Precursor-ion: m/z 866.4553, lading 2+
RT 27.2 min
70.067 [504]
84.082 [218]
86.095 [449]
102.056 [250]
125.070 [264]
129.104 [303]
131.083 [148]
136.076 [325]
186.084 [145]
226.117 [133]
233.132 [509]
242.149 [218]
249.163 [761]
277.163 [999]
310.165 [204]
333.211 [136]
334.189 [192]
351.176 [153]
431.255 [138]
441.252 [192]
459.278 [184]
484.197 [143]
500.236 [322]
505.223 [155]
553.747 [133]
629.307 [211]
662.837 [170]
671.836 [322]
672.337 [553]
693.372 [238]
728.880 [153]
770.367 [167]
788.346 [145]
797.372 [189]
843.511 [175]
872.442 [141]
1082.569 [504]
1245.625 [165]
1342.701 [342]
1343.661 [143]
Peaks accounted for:
y(2) 310.165
y(10) 1082.569
y(11) 1245.625
y(12) 1342.701
y(12)²⁺ 671.836
b(2) 277.163
y(1)-H2O 129.104
a(2) 249.163
internal-VAA 242.149
P immonium 70.067
K-NH3 immonium 84.082
L/I immonium 86.095
Y immonium 136.076
Rank 1: YLIPYNGNVAAVFYK 0.85; else something else 0.15
Mods: none
Theoretical neutral mass: 1730.9032 Da
Share of listed intensity explained: 49%
Bonds covered: 5 of 14
Source protein: Multiple inositol polyphosphate phosphatase 1 (100578307, A0A7M7G9X0)
Position in protein: 382-396
Termini: one end was not made by the enzyme
Residues whose order the peaks leave open: Y1-L2, N6-F13, Y14-K15

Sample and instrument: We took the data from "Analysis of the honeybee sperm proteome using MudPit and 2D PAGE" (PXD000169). Sample: Apis mellifera. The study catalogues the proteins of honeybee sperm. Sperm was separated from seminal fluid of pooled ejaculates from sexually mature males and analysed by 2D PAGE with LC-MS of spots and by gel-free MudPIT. Sample details: material: sperm; time: adult male, 2-3 weeks after emergence; method: MudPIT, strong cation exchange then C18, Agilent QTOF. The digest was prepared with trypsin.